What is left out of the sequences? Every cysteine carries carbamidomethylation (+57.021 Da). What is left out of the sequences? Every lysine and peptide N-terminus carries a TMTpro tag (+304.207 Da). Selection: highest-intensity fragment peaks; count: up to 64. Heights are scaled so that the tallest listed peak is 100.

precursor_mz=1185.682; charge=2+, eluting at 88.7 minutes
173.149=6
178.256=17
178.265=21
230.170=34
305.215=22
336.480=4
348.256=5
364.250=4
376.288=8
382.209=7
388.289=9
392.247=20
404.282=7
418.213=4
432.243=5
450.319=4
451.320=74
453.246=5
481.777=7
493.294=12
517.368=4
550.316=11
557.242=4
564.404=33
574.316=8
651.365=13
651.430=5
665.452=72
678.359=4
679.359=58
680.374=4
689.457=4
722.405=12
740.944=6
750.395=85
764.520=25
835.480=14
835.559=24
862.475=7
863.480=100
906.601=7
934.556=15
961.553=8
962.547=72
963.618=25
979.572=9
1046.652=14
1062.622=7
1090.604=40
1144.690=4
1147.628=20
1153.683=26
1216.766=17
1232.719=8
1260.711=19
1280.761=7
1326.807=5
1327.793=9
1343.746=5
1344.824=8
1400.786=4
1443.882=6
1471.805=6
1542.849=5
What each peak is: {"b6": 863.480, "b5": 750.395, "y1": 451.320, "y3": 665.452, "b7": 962.547, "b4": 679.359, "b8": 1090.604, "y2": 564.404, "prec-CH4SO²⁺": 1153.683, "y4": 764.520, "y7": 963.618, "y5": 835.559, "intact tag": 305.215, "b1": 392.247, "b9": 1147.628, "b10": 1260.711, "y10-CH4SO": 1216.766, "a7": 934.556, "a6": 835.480, "y8-CH4SO": 1046.652, "a4": 651.365, "b2": 493.294, "a5": 722.405, "b3": 550.316, "y11-CH4SO": 1344.824, "a10": 1232.719, "y10": 1280.761, "y6": 906.601, "y12-CH4SO": 1443.882, "b13-CH4SO": 1471.805, "b11-CH4SO": 1343.746, "b14-CH4SO": 1542.849, "a1": 364.250}
Top candidate: STGEALVQGLM(ox)GAAVTLK
ID confidence: firm, 99%
Chemical formula: C91[13C]14H182N22[15N]4O32S; Calculated mass: 2369.3485 Da; Explained intensity: 79%; Backbone bonds with an ion: 17 of 17; Neutral mass: 2369.349 Da

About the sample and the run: This one is from Mus musculus. The sample: material: heart. Protease: trypsin. These are HCD spectra acquired on Orbitrap Fusion Lumos.